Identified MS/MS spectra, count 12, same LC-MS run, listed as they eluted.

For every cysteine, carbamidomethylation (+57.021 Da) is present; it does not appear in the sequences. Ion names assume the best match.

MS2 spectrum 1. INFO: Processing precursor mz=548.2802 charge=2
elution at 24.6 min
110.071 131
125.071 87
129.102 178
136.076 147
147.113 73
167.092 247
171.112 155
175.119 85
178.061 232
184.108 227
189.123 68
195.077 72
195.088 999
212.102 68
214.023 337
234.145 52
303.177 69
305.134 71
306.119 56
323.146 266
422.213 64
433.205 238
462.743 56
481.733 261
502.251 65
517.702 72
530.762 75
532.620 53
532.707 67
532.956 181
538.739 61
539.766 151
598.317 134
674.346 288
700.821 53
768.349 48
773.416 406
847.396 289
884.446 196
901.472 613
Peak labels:
175.119 y1
303.177 y2
674.346 y5
773.416 y6
901.472 y7
195.088 b2
323.146 b3
422.213 b4
884.446 y7-NH3
305.134 b3-H2O
306.119 b3-NH3
167.092 a2
539.766 p-NH3++
110.071 imm H
Best candidate: GHQVIEEQR
Certainty: confident
Modified residues: none
Calculated monoisotopic mass: 1094.5469 Da
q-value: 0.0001
From protein: Pleckstrin homology-like domain family B member 1 (Phldb1, Q6PDH0)
Measured neutral mass: 1094.546 Da

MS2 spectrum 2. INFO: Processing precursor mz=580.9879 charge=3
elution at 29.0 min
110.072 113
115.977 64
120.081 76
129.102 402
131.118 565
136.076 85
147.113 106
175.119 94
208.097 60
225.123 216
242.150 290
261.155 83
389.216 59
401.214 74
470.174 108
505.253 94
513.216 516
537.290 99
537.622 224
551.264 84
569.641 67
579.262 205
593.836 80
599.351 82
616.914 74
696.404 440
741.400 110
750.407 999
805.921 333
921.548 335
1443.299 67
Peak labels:
147.113 y1
261.155 y2
389.216 y3
599.351 y5
696.404 y6
921.548 y8
593.836 y11++
750.407 y15++
242.150 b2
129.102 y1-H2O
805.921 y16-NH3++
225.123 b2-NH3
110.072 imm H
Best candidate: LQGGAQGAHPKPPLQNK
Certainty: confident
Modified residues: none
Calculated monoisotopic mass: 1739.9431 Da
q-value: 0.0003
From protein: Cgnl1 protein (Cgnl1, B2RY19)
Measured neutral mass: 1739.942 Da

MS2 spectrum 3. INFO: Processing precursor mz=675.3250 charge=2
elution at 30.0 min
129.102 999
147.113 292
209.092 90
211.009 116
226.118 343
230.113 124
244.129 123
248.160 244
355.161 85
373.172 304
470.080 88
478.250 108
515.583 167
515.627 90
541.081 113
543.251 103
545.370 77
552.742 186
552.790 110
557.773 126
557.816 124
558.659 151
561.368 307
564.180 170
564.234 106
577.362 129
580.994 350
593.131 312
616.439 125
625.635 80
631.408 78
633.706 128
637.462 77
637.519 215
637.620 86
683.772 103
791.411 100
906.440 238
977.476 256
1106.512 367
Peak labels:
147.113 y1
248.160 y2
478.250 y4
791.411 y7
906.440 y8
977.476 y9
1106.512 y10
244.129 b2
373.172 b3
129.102 y1-H2O
226.118 b2-H2O
355.161 b3-H2O
Best candidate: DKEADALETETK
Certainty: confident
Modified residues: none
Calculated monoisotopic mass: 1348.6358 Da
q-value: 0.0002
From protein: Pleckstrin homology-like domain family B member 1 (Phldb1, Q6PDH0)
Measured neutral mass: 1348.635 Da

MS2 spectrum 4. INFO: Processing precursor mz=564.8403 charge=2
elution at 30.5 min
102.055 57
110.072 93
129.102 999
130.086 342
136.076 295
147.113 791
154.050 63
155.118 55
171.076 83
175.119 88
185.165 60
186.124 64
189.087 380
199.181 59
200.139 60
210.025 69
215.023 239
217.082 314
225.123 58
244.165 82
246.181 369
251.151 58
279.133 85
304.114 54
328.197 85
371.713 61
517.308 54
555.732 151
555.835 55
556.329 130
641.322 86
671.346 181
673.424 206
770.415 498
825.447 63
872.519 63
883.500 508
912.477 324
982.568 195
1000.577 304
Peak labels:
147.113 y1
246.181 y2
673.424 y7
872.519 y9
1000.577 y11
186.124 b2
328.197 b4
671.346 b8
770.415 b9
883.500 b10
982.568 b11
129.102 y1-H2O
130.086 y1-NH3
555.835 p-H2O++
556.329 p-NH3++
Best candidate: KGAAQGTGVLVK
Certainty: confident
Modified residues: none
Calculated monoisotopic mass: 1127.6663 Da
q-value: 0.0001
From protein: ATP-dependent DNA helicase Q4 (Recql4, Q75NR7)
Measured neutral mass: 1127.666 Da

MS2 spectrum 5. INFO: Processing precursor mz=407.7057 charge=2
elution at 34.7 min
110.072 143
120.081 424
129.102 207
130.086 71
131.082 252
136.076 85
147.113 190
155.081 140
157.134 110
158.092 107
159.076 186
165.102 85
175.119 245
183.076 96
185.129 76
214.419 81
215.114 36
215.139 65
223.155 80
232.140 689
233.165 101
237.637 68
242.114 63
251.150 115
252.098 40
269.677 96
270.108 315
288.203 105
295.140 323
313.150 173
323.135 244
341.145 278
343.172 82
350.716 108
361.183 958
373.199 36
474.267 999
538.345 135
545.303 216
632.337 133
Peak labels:
175.119 y1
232.140 y2
361.183 y3
474.267 y4
237.637 y4++
545.303 y5
632.337 y6
183.076 b2
270.108 b3
341.145 b4
158.092 y1-NH3
215.114 y2-NH3
343.172 y3-H2O
252.098 b3-H2O
323.135 b4-H2O
155.081 a2
242.114 a3
313.150 a4
131.082 internal AS-CO
157.134 internal AL-CO
159.076 internal AS
185.129 internal AL
Best candidate: [Gln->pyro-Glu]-QASALEGR
Certainty: confident
Modified residues: cyclisation to pyroglutamate on the N-terminus
Calculated monoisotopic mass: 813.3981 Da
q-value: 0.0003
From protein: Exosome complex exonuclease RRP44 (Dis3, Q9CSH3)
Measured neutral mass: 813.397 Da

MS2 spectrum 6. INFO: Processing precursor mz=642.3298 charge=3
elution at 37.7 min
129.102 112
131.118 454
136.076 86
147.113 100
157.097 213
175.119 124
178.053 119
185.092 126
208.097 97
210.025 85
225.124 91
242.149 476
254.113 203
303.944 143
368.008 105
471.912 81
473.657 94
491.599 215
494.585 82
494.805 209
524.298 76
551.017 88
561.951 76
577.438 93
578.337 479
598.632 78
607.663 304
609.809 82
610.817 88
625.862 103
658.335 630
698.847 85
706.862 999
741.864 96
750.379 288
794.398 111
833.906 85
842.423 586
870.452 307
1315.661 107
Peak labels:
175.119 y1
870.452 y7
609.809 y10++
1315.661 y11
658.335 y11++
706.862 y12++
750.379 y13++
842.423 y15++
561.951 y15+++
242.149 b2
741.864 y13-NH3++
833.906 y15-NH3++
225.124 b2-NH3
157.097 internal PS-CO
185.092 internal PS
Best candidate: IQPSSPPPNHPSNHLFR
Certainty: probable
Modified residues: none
Calculated monoisotopic mass: 1923.9704 Da
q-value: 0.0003
From protein: Serine/threonine-protein kinase SIK3 (Sik3, Q6P4S6)
Measured neutral mass: 1923.968 Da

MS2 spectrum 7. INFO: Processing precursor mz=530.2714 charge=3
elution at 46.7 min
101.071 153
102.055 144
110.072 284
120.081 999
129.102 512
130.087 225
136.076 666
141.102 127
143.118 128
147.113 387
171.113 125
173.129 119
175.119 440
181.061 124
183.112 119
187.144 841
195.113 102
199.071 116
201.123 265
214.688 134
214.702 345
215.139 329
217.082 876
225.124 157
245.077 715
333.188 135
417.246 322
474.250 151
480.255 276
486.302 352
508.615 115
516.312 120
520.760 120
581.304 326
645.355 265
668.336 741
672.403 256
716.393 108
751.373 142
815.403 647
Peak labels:
175.119 y1
417.246 y3
516.312 y4
645.355 y5
716.393 y6
215.139 b2
187.144 a2
101.071 imm Q
102.055 imm E
Best candidate: TLPAQGM[Oxidation]GTAEVLER
Certainty: probable
Modified residues: oxidation on M7
Calculated monoisotopic mass: 1587.7927 Da
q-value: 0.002
From protein: Sphingosine-1-phosphate lyase 1 (Sgpl1, Q8R0X7)
Measured neutral mass: 1587.792 Da

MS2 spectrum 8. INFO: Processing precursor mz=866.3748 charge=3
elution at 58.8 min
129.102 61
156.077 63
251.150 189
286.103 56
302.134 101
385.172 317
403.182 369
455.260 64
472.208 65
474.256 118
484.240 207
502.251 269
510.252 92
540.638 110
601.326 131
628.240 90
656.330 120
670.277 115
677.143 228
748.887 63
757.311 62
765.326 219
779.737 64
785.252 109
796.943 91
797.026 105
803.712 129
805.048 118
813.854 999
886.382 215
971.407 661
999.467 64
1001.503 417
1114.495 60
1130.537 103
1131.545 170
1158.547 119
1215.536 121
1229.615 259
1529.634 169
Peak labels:
472.208 y3
656.330 y5
886.382 y7
999.467 y8
1114.495 y9
1215.536 y10
1529.634 y13
765.326 y13++
813.854 y14++
251.150 b2
510.252 b4
670.277 b5
757.311 b6
971.407 b8
302.134 internal SVD
628.240 internal PPGCTD
Best candidate: HLCVCSVDPPGCTDIDDALHCR
Certainty: confident
Modified residues: only the fixed ones
Calculated monoisotopic mass: 2596.0927 Da
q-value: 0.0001
From protein: Exosome complex exonuclease RRP44 (Dis3, Q9CSH3)
Measured neutral mass: 2596.103 Da

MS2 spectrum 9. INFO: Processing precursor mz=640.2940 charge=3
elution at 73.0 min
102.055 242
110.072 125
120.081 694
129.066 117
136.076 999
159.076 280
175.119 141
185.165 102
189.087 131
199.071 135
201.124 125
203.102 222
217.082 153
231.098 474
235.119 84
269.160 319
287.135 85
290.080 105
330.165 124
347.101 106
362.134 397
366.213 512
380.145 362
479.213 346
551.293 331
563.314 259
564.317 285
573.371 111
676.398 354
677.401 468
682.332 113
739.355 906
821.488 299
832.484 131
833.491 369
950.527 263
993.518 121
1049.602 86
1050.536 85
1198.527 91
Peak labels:
269.160 y2
366.213 y3
551.293 y5
682.332 y6
739.355 y7
1198.527 y11
217.082 b2
380.145 b3
479.213 b4
199.071 b2-H2O
362.134 b3-H2O
189.087 a2
235.119 internal PH
290.080 internal EC
347.101 internal CEG
102.055 imm E
110.072 imm H
136.076 imm Y
Best candidate: DTYVIECEGIGMANPHL
Certainty: confident
Modified residues: only the fixed ones
Calculated monoisotopic mass: 1917.8601 Da
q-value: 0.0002
From protein: RNA 3'-terminal phosphate cyclase (RtcA, Q9D7H3)
Measured neutral mass: 1917.860 Da

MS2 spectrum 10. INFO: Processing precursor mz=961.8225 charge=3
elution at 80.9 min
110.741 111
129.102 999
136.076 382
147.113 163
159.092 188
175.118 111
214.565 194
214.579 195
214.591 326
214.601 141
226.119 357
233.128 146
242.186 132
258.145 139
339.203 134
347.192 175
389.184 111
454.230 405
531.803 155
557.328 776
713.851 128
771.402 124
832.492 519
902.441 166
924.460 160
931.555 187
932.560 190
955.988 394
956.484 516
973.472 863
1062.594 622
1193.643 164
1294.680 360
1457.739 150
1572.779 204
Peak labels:
147.113 y1
347.192 y3
557.328 y5
832.492 y7
931.555 y8
1062.594 y9
531.803 y9++
1193.643 y10
1294.680 y11
1457.739 y12
1572.779 y13
955.988 y16++
242.186 b2
771.402 b8
902.441 b9
973.472 b10
713.851 b14++
129.102 y1-H2O
258.145 y2-H2O
339.203 b4-NH3
226.119 internal PQ
454.230 internal PQID
136.076 imm Y
932.560 y8 13C
956.484 y16++ 13C
Best candidate: LKGGTNAEMAPQIDYTMMVFKPIAEK
Certainty: confident
Modified residues: none
Calculated monoisotopic mass: 2882.4380 Da
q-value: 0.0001
From protein: RNA 3'-terminal phosphate cyclase (RtcA, Q9D7H3)
Measured neutral mass: 2882.446 Da

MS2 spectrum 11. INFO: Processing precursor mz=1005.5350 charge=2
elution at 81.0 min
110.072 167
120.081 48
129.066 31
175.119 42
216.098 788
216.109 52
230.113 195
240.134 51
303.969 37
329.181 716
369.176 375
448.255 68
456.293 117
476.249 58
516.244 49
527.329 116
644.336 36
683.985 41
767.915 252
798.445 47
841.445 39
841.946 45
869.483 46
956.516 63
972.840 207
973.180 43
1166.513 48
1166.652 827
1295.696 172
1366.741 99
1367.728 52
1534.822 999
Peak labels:
175.119 y1
456.293 y4
527.329 y5
798.445 y8
869.483 y9
956.516 y10
1166.652 y12
1295.696 y13
1366.741 y14
1534.822 y16
767.915 y16++
841.445 y17++
216.098 b2
329.181 b3
476.249 b4
644.336 b6
448.255 a4
230.113 internal SAA
240.134 internal PAA
369.176 internal PAAE
120.081 imm F
841.946 y17++ 13C
Best candidate: SQLFPAAEPLSAAAEAPLAR
Certainty: confident
Modified residues: none
Calculated monoisotopic mass: 2009.0582 Da
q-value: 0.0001
From protein: Codanin-1 (Cdan1, Q8CC12)
Measured neutral mass: 2009.055 Da

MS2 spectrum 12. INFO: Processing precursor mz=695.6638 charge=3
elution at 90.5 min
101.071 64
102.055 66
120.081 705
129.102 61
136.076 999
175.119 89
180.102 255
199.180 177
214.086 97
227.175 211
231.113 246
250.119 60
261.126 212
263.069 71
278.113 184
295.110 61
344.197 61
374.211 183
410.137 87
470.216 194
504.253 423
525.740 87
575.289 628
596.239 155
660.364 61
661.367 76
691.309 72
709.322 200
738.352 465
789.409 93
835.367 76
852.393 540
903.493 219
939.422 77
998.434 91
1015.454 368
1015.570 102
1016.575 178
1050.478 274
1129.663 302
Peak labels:
175.119 y1
504.253 y4
575.289 y5
738.352 y6
852.393 y7
1015.454 y8
295.110 b2
410.137 b3
596.239 b5
709.322 b6
835.367 y7-NH3
998.434 y8-NH3
231.113 b2-CH4SO
691.309 b6-H2O
939.422 b8-H2O
250.119 internal YN-CO
263.069 internal M[Oxidation]D
278.113 internal YN
101.071 imm Q
120.081 imm F
136.076 imm Y
Best candidate: FM[Oxidation]DSVIFTLYNYASNQR
Certainty: confident
Modified residues: oxidation on M2
Calculated monoisotopic mass: 2083.9673 Da
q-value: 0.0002
From protein: Ras GTPase-activating-like protein IQGAP1 (Iqgap1, Q9JKF1)
Measured neutral mass: 2083.970 Da

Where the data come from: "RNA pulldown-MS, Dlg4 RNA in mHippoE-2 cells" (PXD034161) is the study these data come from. Sample: Mus musculus. Conditions of this sample: strain: mHippoE-2; material: hippocampal cell line lysate; extract: RNA pulldown, streptavidin-agarose, biotin elution. The digest was prepared with trypsin. Instrument used: Q Exactive HF.